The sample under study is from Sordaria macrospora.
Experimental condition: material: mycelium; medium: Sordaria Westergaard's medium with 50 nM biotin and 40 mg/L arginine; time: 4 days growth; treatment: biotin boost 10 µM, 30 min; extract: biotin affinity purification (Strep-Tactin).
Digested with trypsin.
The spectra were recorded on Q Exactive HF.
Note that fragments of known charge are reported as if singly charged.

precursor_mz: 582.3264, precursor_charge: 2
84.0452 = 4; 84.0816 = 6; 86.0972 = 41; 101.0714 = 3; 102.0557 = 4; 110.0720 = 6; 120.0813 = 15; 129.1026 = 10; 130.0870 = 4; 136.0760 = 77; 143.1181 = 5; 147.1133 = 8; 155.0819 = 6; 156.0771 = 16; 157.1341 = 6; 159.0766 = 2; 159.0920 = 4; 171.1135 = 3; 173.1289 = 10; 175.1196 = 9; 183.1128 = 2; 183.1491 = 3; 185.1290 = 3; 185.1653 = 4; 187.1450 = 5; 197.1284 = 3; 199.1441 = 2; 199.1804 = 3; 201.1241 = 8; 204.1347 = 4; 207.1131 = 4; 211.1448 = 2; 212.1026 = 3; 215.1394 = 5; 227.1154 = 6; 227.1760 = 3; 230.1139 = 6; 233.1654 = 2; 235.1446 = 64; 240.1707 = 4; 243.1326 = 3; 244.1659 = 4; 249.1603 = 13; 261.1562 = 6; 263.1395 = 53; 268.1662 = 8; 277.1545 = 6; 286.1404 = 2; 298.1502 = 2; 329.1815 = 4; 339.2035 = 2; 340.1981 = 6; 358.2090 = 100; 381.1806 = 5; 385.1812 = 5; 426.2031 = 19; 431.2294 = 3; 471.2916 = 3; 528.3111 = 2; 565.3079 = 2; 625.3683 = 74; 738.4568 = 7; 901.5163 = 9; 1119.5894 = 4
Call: YVYLPGIPGGK
ID confidence: secure
Modified residues: none; Theoretical neutral mass: 1162.6386 Da; Mass error: -0.3 ppm; Matched intensity: 76%; Bonds covered: 9 of 10; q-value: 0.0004; From protein: Malate dehydrogenase (SMACR_07106, A0A8S8ZPP0); Taxon: Sordaria macrospora; Cleavage: one end was not made by the enzyme
Explained peaks: Imm-K-NH3 84.0816; Imm-L/I 86.0972; y1-H2O 129.1026; y1-NH3 130.0870; Imm-Y 136.0760; int GI-CO 143.1181; y1 147.1133; int PG 155.0819; int GI 171.1135; int LP-CO 183.1491; y2 204.1347; int LP 211.1448; int PGG 212.1026; a2 235.1446; int YL-CO 249.1603; y3 261.1562; b2 263.1395; int LPG 268.1662; int YL 277.1545; y4-H2O 340.1981; y4 358.2090; b3 426.2031; int YLPG 431.2294; y5 471.2916; y6 528.3111; y7 625.3683; y8 738.4568; y9 901.5163